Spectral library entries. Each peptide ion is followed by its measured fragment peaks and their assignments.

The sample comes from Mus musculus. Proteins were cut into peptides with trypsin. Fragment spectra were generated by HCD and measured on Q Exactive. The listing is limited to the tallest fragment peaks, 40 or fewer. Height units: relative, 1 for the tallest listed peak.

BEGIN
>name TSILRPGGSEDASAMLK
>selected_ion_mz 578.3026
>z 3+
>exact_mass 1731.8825
mass,rel. int.,Ion
120.081,0.25,
129.102,0.45,y(1)-H2O
130.086,0.31,y(1)-NH3
136.075,0.14,
143.081,0.18,
147.113,0.48,y(1)
161.092,0.58,a(2)
173.129,0.23,
185.164,0.20,
189.087,0.43,b(2)
199.180,0.53,IL-CO internal
227.175,0.41,IL internal
260.197,0.35,y(2)
284.160,0.17,b(3)-H2O
301.141,0.14,
391.235,0.14,y(3)
540.960,0.14,
541.295,0.27,
549.307,0.16,y(5)
569.283,0.14,
570.817,0.14,
571.352,0.13,b(5)
581.768,0.15,y(12) 2+
604.317,0.16,
620.345,0.14,y(6)
659.826,0.22,y(13) 2+
660.325,0.23,y(13) 2+ isotope
716.367,0.91,y(14) 2+
735.379,0.14,
736.362,0.17,
761.373,0.29,
764.414,0.12,
772.909,0.92,y(15) 2+
773.410,1.00,y(15) 2+ isotope
811.404,0.21,
812.397,0.18,
816.424,0.45,y(16) 2+
818.402,0.74,
931.483,0.88,
1285.614,0.15,
END
Confidence in the match: high, 99%

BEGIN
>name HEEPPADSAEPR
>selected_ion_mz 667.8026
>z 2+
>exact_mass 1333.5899
mass,rel. int.,Ion
94.639,0.19,
108.333,0.18,
110.072,0.98,immonium H
129.102,0.86,
136.076,0.26,
175.118,0.65,y(1)
239.114,0.29,a(2)
240.097,0.23,
249.097,0.22,b(2)-H2O
251.205,0.19,
267.109,1.00,b(2)
272.171,0.67,y(2)
279.133,0.74,
283.327,0.22,
314.095,0.22,
338.180,0.29,
339.165,0.33,
359.028,0.32,
374.183,0.30,
378.140,0.88,b(3)-H2O
396.148,0.49,b(3)
420.067,0.28,
425.214,0.94,
441.721,0.26,
528.770,0.37,
559.282,0.35,y(5)
651.274,0.38,
659.792,0.27,
765.364,0.30,
842.403,0.26,y(8)
908.370,0.35,
929.429,0.25,
939.453,0.94,y(9)
1068.499,0.29,y(10)
1198.526,0.24,
END
Confidence in the match: high, 99%

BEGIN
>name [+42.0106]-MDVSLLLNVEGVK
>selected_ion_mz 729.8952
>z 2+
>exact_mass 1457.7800
mass,rel. int.,Ion
109.064,0.18,
111.080,0.18,
120.081,0.74,
123.041,0.22,
123.081,0.27,
129.102,0.32,y(1)-H2O
130.086,0.26,y(1)-NH3
136.075,0.26,
146.403,0.19,
147.113,0.61,y(1)
153.090,0.19,
173.128,0.39,SL-CO internal
174.058,0.33,b(1)
187.107,0.36,VS internal
199.180,0.68,LL-CO internal
201.123,0.61,SL internal
222.108,0.18,
227.175,0.86,LL internal
275.169,0.29,
284.123,0.35,
289.085,0.50,b(2)
314.208,0.26,SLL internal
355.171,0.26,
360.156,0.32,a(3)
387.549,0.21,
388.153,0.52,b(3)
457.173,1.00,b(4)-H2O
475.186,0.29,b(4)
570.254,0.50,b(5)-H2O
645.347,0.48,y(6)
672.807,0.23,
741.386,0.32,
758.441,0.75,y(7)
822.322,0.20,
836.136,0.22,
854.455,0.24,
871.518,0.44,y(8)
1071.625,0.48,y(10)
END
Confidence in the match: high, 99%

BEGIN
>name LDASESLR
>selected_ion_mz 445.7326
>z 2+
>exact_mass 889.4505
mass,rel. int.,Ion
70.029,0.06,
70.066,0.04,
72.081,0.06,
73.047,0.23,
74.061,0.04,
84.081,0.05,
86.097,1.00,immonium L/I
91.058,0.13,
91.784,0.05,
102.055,0.04,immonium E
129.102,0.05,
147.076,0.08,
147.113,0.08,
149.045,0.13,
157.134,0.05,
167.055,0.12,
175.119,0.07,y(1)
183.113,0.13,
185.056,0.04,
185.128,0.05,
201.123,0.19,a(2)
215.139,0.06,
223.064,0.04,
225.042,0.04,
229.118,0.27,b(2)
230.077,0.14,
248.160,0.06,
260.160,0.06,
261.163,0.06,
298.140,0.04,
341.018,0.10,
359.028,0.63,
375.234,0.06,y(3)
418.269,0.07,
429.087,0.04,
504.275,0.06,y(4)
529.298,0.05,
591.308,0.13,y(5)
662.345,0.25,y(6)
777.372,0.14,y(7)
END
Confidence in the match: high, 99%